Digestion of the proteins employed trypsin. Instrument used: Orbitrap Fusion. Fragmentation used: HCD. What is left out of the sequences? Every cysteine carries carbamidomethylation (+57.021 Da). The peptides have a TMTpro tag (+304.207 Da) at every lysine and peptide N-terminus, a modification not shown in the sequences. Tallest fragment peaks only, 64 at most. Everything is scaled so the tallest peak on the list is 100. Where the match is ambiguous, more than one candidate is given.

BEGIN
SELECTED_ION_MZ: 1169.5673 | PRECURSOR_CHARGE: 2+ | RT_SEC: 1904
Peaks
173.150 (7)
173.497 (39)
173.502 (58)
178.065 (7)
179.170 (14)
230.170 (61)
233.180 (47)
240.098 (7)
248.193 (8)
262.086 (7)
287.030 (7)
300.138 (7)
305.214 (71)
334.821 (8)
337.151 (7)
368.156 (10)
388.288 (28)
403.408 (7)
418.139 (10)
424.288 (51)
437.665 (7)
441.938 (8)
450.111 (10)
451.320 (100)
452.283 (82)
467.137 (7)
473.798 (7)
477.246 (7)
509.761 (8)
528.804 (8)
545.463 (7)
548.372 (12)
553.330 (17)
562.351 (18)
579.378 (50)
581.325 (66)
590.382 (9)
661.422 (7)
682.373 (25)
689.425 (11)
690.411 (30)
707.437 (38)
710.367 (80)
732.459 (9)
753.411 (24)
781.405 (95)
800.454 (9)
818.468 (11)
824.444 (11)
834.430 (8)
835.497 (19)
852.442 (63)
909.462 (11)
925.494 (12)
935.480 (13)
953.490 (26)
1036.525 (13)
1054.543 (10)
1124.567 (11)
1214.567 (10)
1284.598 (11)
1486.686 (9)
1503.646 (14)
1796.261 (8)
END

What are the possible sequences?
#1 FEEAATTCCEQQQK - almost certain

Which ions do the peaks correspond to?
451.320 = y1; 781.405 = b4; 452.283 = b1; 710.367 = b3; 305.214 = tag ion; 581.325 = b2; 852.442 = b5; 424.288 = a1; 579.378 = y2; 707.437 = y3; 690.411 = y3-17; 953.490 = b6; 682.373 = a3; 753.411 = a4; 835.497 = y4; 562.351 = y2-17; 553.330 = a2; 1503.646 = b10; 935.480 = b6-18; 1036.525 = b7-18; 925.494 = a6; 1124.567 = y6; 689.425 = y3-18; 818.468 = y4-17; 824.444 = a5; 1284.598 = y7; 450.111 = internal CCE; 1214.567 = b8; 1054.543 = b7; 418.139 = internal CEQ; 1486.686 = y9; 834.430 = b5-18; 262.086 = internal TC

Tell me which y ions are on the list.
y1, y2, y3, y4, y6, y7 and y9.

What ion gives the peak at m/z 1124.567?
mz=1124.567; ion=y6; description=the last 6 residues (CEQQQK), charge 1+